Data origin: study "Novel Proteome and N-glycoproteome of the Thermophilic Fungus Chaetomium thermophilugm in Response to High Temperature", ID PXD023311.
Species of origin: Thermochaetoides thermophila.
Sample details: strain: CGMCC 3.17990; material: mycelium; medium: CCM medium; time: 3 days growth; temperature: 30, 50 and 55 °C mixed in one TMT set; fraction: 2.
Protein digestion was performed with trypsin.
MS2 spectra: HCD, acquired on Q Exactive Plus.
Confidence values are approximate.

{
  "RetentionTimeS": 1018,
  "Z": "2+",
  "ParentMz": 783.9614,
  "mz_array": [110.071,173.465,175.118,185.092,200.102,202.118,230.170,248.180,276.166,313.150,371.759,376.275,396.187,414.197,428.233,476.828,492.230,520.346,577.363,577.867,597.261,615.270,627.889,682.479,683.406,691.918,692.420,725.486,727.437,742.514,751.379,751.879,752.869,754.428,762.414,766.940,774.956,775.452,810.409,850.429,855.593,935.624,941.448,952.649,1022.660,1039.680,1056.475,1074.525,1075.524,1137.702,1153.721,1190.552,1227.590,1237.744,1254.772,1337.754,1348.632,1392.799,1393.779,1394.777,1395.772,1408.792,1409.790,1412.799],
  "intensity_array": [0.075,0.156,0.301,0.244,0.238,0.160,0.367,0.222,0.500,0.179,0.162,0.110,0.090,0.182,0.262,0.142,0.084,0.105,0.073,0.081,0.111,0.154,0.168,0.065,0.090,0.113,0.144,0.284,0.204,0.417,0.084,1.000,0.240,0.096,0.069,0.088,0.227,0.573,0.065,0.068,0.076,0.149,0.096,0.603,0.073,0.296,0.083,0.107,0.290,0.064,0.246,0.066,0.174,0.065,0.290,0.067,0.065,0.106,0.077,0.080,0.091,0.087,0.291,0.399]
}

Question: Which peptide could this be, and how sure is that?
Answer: (+42.01)-AAQTNSPIPLK(+229.16)R [secure, 99%]

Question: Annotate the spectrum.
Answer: 175.118: y1, 185.092: b2, 200.102: internal AQ, 230.170: intact tag, 313.150: b3, 396.187: b4-18, 414.197: b4, 476.828: y6^2, 520.346: y7^2, 577.363: y8^2, 577.867: y8^2+i, 597.261: b6-18, 615.270: b6, 627.889: y9^2, 683.406: y10-17^2, 691.918: y10^2, 692.420: y10^2+i, 725.486: y4-17, 727.437: y11^2, 742.514: y4, 774.956: prec-18^2, 775.452: prec-17^2, 855.593: y5, 935.624: y6-17, 952.649: y6, 1022.660: y7-17, 1039.680: y7, 1153.721: y8, 1237.744: y9-17, 1254.772: y9, 1392.799: b11

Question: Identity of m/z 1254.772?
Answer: m/z: 1254.772 | Ion: y9 | Description: the last 9 residues (TNSPIPLKR), charge 1+

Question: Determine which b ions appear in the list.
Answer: b2, b3, b4, b6 and b11.